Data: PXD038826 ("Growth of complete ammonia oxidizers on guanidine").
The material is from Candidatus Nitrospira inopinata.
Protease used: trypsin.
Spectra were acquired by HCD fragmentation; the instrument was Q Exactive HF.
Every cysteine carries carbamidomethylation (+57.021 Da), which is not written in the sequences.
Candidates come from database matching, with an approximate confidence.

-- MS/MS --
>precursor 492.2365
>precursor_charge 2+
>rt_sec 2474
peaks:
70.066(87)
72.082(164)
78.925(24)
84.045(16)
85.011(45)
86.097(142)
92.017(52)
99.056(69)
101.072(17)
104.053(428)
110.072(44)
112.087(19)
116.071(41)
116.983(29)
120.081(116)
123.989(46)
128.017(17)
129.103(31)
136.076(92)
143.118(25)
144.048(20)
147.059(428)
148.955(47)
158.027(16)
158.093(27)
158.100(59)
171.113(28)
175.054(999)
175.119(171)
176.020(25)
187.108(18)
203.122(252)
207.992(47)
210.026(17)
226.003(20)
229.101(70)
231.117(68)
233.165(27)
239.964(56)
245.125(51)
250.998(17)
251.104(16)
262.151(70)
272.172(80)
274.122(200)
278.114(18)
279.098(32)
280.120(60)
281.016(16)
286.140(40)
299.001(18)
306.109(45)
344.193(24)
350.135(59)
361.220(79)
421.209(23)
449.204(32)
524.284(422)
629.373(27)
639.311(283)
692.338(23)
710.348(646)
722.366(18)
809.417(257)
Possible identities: {"(carb)-MVADYVSR": "fairly confident"}
Modifications: carbamylation on the N-terminus
Formula: C41H66N12O14S
Explained intensity: 72%
Cleavages seen: 7 of 7
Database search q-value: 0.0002
Protein match: 2-oxoadipate dioxygenase/decarboxylase (NITINOP_2691, A0A0S4KV38)
Organism: Candidatus Nitrospira
Precursor neutral mass: 982.458 Da
Residues the ladder does not order: none
Ion assignments:
72.082  Imm-V
104.053  Imm-M
112.087  Imm-R-NH3
136.076  Imm-Y
143.118  VA-CO internal
147.059  a1
158.093  y1-NH3
171.113  VA internal
175.054  b1
175.119  y1
187.108  VS internal
245.125  y2-NH3
251.104  DY-CO internal
262.151  y2
274.122  b2
279.098  DY internal
286.140  VAD internal
344.193  y3-NH3
350.135  ADY internal
361.220  y3
449.204  VADY internal
524.284  y4
639.311  y5
692.338  y6-H2O
710.348  y6
809.417  y7